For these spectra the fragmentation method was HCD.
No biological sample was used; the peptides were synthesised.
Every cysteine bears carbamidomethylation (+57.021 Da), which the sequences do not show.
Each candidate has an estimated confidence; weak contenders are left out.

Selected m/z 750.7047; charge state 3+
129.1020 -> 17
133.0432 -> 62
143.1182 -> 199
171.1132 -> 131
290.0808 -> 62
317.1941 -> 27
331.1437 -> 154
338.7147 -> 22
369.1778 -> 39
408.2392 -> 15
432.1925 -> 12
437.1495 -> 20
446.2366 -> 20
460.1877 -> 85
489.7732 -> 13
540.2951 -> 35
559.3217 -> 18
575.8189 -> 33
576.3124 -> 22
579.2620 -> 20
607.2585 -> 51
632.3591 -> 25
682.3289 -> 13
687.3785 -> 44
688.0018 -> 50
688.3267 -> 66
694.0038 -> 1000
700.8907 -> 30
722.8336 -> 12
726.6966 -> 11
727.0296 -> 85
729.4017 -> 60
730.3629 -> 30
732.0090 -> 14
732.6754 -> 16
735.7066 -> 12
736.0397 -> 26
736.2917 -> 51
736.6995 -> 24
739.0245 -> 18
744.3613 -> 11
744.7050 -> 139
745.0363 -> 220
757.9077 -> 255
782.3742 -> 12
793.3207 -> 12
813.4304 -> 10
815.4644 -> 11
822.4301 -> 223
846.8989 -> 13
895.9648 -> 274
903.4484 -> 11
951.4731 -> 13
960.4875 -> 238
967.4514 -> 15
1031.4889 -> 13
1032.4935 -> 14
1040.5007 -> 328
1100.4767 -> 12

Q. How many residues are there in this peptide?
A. Peptide length = 20 residues.

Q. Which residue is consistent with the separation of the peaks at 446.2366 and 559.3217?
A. The separation is 113.0851, consistent with leucine or isoleucine (L/I) at residue mass 113.0841.

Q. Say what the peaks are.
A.
y18+++	694.00
y18++	1040.50
y16++	895.96
y14++	757.91
y17++	960.49
y15++	822.43
p-NH3+++	745.04
a2	143.12
b3	331.14
p-H2O+++	744.71
b2	171.11
y19+++	727.03
b4	460.19
CE internal	290.08
immonium C(cam)	133.04
y13++	729.40
b5	607.26
b6	736.29
y6	687.38
y9++	540.30
y10++	575.82
y12++	700.89
y3	317.19
y11++	632.36
y4	446.24
a5	579.26
CEF internal	437.15
y5	559.32
y7++	408.24
b17++	967.45
y18-H2O++	1031.49
y17-H2O++	951.47
y8++	489.77
a4	432.19
b7	793.32
b14++	782.37
b10	1100.48
y15-H2O++	813.43

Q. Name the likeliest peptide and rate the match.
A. AVCEFEGGHLATYKQLEAAR
Assignment confidence: 99%